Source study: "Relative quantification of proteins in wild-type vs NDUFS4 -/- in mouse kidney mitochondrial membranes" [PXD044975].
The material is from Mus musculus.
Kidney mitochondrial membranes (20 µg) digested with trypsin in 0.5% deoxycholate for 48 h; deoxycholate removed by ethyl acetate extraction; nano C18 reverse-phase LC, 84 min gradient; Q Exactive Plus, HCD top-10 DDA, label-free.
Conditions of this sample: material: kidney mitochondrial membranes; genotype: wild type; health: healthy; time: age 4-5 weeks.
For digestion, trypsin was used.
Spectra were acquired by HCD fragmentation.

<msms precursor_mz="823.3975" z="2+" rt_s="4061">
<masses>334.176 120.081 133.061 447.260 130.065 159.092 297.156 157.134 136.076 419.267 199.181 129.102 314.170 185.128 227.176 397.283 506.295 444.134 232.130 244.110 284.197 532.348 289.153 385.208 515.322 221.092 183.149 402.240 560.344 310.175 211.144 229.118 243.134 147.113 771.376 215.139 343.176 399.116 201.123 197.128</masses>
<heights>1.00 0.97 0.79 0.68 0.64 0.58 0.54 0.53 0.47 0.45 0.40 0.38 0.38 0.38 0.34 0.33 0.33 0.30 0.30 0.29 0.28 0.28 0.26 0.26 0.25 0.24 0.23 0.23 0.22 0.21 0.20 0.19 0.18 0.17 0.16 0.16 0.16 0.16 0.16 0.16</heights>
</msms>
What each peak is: 120.081 immonium F | 133.061 y1 | 157.134 a2 | 159.092 immonium W | 185.128 b2 | 232.130 y2 | 289.153 y3 | 297.156 internal-PAQ | 314.170 b3 | 343.176 internal-WGV | 385.208 b4 | 771.376 y7
Call: ALEAFDLDPAQWGVN, 0.99
Formula: C75H108N18O24
Theoretical neutral mass: 1644.7784 Da
Protein: Serine hydroxymethyltransferase, mitochondrial (Shmt2, Q9CZN7)
Protein positions: 123-137